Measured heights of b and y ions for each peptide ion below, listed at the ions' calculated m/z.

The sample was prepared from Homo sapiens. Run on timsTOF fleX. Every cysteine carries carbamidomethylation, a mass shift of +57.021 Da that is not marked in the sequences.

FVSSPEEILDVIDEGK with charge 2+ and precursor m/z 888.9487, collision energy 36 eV
[776.346,77] <b7>; [888.467,49] <y8>; [889.430,100] <b8>; [1001.551,15] <y9>;
[1002.514,48] <b9>; [1117.541,75] <b10>

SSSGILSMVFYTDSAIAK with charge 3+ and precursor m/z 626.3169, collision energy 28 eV
[331.234,49] <y3>; [402.271,52] <y4>; [432.209,100] <b5>; [434.724,58] <y8++>;
[489.303,64] <y5>; [545.293,22] <b6>; [557.793,80] <y10++>; [604.330,46] <y6>;
[632.325,44] <b7>; [666.829,95] <y12++>; [705.378,45] <y7>; [763.365,19] <b8>;
[808.424,36] <y15++>; [862.434,45] <b9>; [868.441,19] <y8>; [1009.502,22] <b10>;
[1015.509,40] <y9>; [1114.578,37] <y10>; [1245.618,8] <y11>

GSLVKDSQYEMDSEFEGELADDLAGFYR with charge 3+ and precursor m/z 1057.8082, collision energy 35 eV
[485.251,91] <y3>; [542.272,55] <y4>; [613.309,10] <y5>; [726.393,70] <y6>;
[785.341,80] <b14++>; [841.420,76] <y7>; [923.396,100] <b16++>; [956.447,85] <y8>;
[1140.568,43] <y10>

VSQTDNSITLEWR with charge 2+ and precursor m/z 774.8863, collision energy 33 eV
[361.198,59] <y2>; [416.214,70] <b4>; [490.241,81] <y3>; [603.325,54] <y4>;
[704.373,31] <y5>; [732.316,100] <b7>; [817.457,46] <y6>; [904.489,48] <y7>;
[946.448,66] <b9>; [1018.532,25] <y8>; [1133.559,24] <y9>; [1234.606,31] <y10>

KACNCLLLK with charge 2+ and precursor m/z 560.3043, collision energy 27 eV
[360.170,14] <b3>; [474.213,15] <b4>; [634.244,32] <b5>; [646.396,54] <y5>;
[747.328,45] <b6>; [760.439,62] <y6>; [860.412,92] <b7>; [920.469,100] <y7>;
[973.496,52] <b8>; [991.506,14] <y8>

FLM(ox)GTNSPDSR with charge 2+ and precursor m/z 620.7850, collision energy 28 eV
[561.263,100] <y5>; [675.306,64] <y6>; [776.353,78] <y7>; [833.375,66] <y8>;
[980.410,16] <y9>

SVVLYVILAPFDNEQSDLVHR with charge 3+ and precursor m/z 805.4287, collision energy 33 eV
[286.176,27] <b3>; [312.178,4] <y2>; [399.260,18] <b4>; [411.246,16] <y3>;
[524.330,23] <y4>; [549.270,24] <y9++>; [562.324,36] <b5>; [606.784,32] <y10++>;
[639.357,13] <y5>; [661.392,49] <b6>; [680.318,16] <y11++>; [726.389,22] <y6>;
[728.844,100] <y12++>; [764.363,73] <y13++>; [774.476,36] <b7>; [820.905,42] <y14++>;
[854.448,24] <y7>; [877.447,60] <y15++>; [887.560,11] <b8>; [926.981,54] <y16++>;
[958.597,18] <b9>; [983.490,8] <y8>; [1008.513,53] <y17++>; [1065.055,12] <y18++>;
[1097.533,12] <y9>; [1114.589,44] <y19++>; [1212.560,22] <y10>; [1456.682,8] <y12>;
[1527.719,17] <y13>